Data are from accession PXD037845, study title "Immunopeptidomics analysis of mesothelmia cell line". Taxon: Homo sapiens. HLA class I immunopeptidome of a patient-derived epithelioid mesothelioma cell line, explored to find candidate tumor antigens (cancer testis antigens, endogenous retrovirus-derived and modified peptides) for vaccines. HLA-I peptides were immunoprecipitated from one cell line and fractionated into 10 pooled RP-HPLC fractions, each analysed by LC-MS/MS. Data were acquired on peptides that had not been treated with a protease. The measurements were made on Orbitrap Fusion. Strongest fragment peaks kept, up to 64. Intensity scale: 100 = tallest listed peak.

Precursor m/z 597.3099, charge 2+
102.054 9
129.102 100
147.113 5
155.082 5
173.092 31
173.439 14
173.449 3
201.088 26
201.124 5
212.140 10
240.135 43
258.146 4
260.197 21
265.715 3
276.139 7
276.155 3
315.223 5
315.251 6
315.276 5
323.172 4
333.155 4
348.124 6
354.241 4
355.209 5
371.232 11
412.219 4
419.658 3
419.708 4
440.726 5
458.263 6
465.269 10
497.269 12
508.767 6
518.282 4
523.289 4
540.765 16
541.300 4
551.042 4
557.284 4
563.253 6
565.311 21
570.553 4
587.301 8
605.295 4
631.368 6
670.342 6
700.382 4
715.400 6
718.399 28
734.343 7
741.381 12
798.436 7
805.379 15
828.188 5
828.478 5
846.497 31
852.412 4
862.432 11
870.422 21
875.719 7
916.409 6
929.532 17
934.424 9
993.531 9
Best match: AEM[Oxidation]KSLEEKI
Match confidence: 99%
Mods: oxidation on M3 | Theoretical neutral mass: 1192.6009 Da | Precursor error: +3.6 ppm | Bonds covered: 7 of 9 | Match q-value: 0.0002 | From protein: Lupus La protein (SSB, P05455) | Species: Homo sapiens
Peak annotations:
y2+: 260.197
y4+: 518.282
y5+: 631.368
y6+: 718.399
y7+: 846.497
y8+: 993.531
y8++: 497.269
b2+: 201.088
b3+: 348.124
b5+: 563.253
b7+: 805.379
b8+: 934.424
y3-H2O+: 371.232
y7-H2O+: 828.478
y8-CH4SO+: 929.532
y8-CH4SO++: 465.269
b4-CH4SO+: 412.219
b7-CH4SO+: 741.381
b8-CH4SO+: 870.422
b8-H2O+: 916.409
a2+: 173.092
precursor-CH4SO++: 565.311
int KSLE: 458.263
immonium E: 102.054